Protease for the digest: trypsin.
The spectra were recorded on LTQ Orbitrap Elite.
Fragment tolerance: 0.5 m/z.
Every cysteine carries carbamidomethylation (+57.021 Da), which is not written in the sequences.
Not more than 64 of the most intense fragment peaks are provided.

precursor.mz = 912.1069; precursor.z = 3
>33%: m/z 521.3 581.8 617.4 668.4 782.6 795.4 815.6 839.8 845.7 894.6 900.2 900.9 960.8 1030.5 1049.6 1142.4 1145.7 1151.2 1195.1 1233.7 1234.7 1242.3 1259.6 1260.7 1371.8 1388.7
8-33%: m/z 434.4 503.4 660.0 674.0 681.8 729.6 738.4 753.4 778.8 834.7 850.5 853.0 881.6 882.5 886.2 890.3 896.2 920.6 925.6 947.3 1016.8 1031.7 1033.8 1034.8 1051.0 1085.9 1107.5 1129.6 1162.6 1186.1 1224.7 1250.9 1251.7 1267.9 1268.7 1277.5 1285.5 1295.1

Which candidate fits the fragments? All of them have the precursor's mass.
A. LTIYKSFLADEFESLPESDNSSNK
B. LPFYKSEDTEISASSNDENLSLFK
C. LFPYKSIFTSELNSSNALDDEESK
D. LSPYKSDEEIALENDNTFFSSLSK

Choose D, LSPYKSDEEIALENDNTFFSSLSK. The matched b and y ions number 2 for A, 3 for B, 3 for C and 24 for D.

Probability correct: 99%
Assignments:
668.4 y6
1233.7 b11
1259.6 y11
845.7 y22 3+
1388.7 y12
815.6 y7
617.4 b11 2+
1260.7 y11 M+1
521.3 y5
1234.7 b11 M+1
960.8 b17 2+
795.4 b14 2+
1030.5 y9
1145.7 y10
581.8 b10 2+
1049.6 b9
1151.2 b20 2+
674.0 b12 2+
1031.7 y9 M+1
834.7 y15-H2O 2+
853.0 b15 2+
920.6 b8
434.4 y4
1162.6 b10
738.4 b13 2+
1107.5 b19 2+
1267.9 y22 2+
729.6 b13-H2O 2+
503.4 y5-H2O